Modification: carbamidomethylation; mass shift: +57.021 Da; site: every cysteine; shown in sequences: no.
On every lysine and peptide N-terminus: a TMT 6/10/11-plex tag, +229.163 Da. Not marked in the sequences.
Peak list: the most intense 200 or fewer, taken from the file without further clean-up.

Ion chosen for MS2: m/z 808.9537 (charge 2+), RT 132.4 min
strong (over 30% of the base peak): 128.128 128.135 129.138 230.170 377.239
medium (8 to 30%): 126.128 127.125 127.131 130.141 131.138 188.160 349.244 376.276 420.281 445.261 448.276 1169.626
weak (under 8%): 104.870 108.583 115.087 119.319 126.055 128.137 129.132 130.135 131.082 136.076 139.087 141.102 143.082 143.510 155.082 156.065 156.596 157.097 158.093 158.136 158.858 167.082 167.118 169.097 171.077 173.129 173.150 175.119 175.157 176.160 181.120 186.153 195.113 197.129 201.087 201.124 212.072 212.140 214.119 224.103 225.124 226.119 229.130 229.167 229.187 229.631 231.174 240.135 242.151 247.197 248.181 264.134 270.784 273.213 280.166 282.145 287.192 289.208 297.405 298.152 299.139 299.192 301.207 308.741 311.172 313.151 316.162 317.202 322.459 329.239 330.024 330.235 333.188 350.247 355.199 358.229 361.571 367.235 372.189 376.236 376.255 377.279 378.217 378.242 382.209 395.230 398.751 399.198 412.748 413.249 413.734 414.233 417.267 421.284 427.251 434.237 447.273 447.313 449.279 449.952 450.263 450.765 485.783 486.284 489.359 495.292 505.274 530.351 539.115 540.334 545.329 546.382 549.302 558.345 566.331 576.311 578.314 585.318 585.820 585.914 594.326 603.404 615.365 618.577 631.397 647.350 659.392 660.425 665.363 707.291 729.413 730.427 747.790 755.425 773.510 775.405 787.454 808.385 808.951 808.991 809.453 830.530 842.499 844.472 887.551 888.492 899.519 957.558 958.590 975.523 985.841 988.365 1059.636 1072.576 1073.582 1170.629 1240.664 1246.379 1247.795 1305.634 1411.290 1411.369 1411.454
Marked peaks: 175.12 y1 | 333.19 y3 | 434.24 y4 | 505.27 y5 | 576.31 y6 | 647.35 y7 | 775.41 y9 | 888.49 y10 | 975.52 y11 | 1072.58 y12 | 1169.63 y13 | 585.32 y13++ | 1240.66 y14 | 377.24 b1 | 448.28 b2 | 545.33 b3 | 729.41 b5 | 842.50 b6 | 899.52 b7 | 158.09 y1-NH3 | 229.13 y2-NH3 | 316.16 y3-NH3 | 349.24 a1 | 420.28 a2 | 808.95 p++ | 214.12 int AAA | 242.15 int LGA | 264.13 int PPS-H2O | 282.15 int PPS | 355.20 int PSLG | 395.23 int PPSL | 230.17 whole tag | 126.13 reporter ion | 127.13 reporter ion | 127.13 reporter ion | 128.13 reporter ion | 128.14 reporter ion | 128.14 reporter ion | 129.13 reporter ion | 129.14 reporter ion | 130.14 reporter ion | 130.14 reporter ion | 131.14 reporter ion | 231.17 whole tag iso1 | 350.25 a1 iso1 | 378.24 b1 iso1 | 421.28 a2 iso1 | 449.28 b2 iso1 | 585.82 y13++ iso1 | 809.45 p++ iso1 | 1073.58 y12 iso1 | 1170.63 y13 iso1
Interpretation: FAPPSLGAAAATSAR
Match confidence: near certain
Modifications: only the fixed ones | Formula: C69[13C]4H118N19[15N]O21 | Precursor error: +2.7 ppm | Matched intensity: 71% | Bond coverage: 13 of 14 | Residues whose order the peaks leave open: S13-A14
Probable co-eluting peptide: AGSLTAGGLGGGLK/2 at m/z 808.99, with 358.23 b2 | 376.28 y1 | 445.26 b3 | 489.36 y2 | 546.38 y3 | 558.35 b4 | 603.40 y4 | 659.39 b5 | 660.43 y5 | 730.43 b6 | 773.51 y6 | 787.45 b7 | 830.53 y7 | 844.47 b8 | 887.55 y8 | 957.56 b9 | 958.59 y9 | 1059.64 y10

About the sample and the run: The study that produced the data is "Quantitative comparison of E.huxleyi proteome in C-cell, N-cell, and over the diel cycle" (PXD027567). This sample is of Emiliania huxleyi origin. Digestion protease: trypsin. Instrument used: Q Exactive HF. Fragmentation used: HCD.